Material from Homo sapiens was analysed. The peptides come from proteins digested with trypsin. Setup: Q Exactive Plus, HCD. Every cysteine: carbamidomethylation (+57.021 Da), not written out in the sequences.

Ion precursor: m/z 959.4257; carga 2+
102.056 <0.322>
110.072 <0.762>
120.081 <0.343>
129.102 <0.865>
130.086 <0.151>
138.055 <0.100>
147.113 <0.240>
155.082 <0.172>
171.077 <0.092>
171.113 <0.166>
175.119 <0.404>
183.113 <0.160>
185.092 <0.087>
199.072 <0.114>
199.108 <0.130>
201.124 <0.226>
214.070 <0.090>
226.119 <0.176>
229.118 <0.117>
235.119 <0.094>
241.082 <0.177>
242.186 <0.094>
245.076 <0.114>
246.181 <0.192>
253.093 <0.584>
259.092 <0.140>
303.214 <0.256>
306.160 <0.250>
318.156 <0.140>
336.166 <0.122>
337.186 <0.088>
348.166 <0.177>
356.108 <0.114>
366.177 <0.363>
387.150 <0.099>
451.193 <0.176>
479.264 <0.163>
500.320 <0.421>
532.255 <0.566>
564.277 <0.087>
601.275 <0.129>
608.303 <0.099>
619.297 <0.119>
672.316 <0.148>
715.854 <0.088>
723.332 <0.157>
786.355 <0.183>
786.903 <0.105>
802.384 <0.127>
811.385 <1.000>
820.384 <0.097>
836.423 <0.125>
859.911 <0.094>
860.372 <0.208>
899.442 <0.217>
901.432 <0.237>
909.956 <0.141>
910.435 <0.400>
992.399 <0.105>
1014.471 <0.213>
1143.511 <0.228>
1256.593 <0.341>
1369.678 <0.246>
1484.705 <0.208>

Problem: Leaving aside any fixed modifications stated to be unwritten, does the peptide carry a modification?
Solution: Yes, the peptide bears phosphorylation on S12.

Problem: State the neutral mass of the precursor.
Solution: The expression (m/z − 1.00728) × 2 evaluates to 1916.837 Da.

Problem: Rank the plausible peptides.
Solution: TPHDILEDINAS(+79.97)PEMR, probability 99%

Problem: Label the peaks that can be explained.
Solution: {"102.056": "imm. E", "110.072": "imm. H", "171.113": "a2+", "175.119": "y1+", "199.108": "b2+", "201.124": "int DI-CO", "229.118": "int DI", "235.119": "int PH", "245.076": "int ED", "253.093": "int HD", "306.160": "y2+", "318.156": "b3-H2O+", "336.166": "b3+", "366.177": "int HDI", "451.193": "b4+", "479.264": "int HDIL", "532.255": "y4+", "564.277": "b5+", "601.275": "y5-H3PO4+", "672.316": "y6-H3PO4+", "786.355": "y7-H3PO4+", "811.385": "y14-H3PO4++", "859.911": "y15-H3PO4++", "860.372": "y14++", "899.442": "y8-H3PO4+", "910.435": "precursor-H3PO4++", "1014.471": "y9-H3PO4+", "1143.511": "y10-H3PO4+", "1256.593": "y11-H3PO4+", "1369.678": "y12-H3PO4+", "1484.705": "y13-H3PO4+"}

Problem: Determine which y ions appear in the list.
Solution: y1, y2, y4 and y14.

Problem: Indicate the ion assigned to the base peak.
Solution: At m/z 811.385 the ion is y14-H3PO4++, which denotes the last 14 residues (HDILEDINASPEMR), charge 2+ after loss of phosphoric acid.

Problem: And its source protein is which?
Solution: Nuclear receptor coactivator 3 (NCOA3, Q9Y6Q9), residues 203 to 218.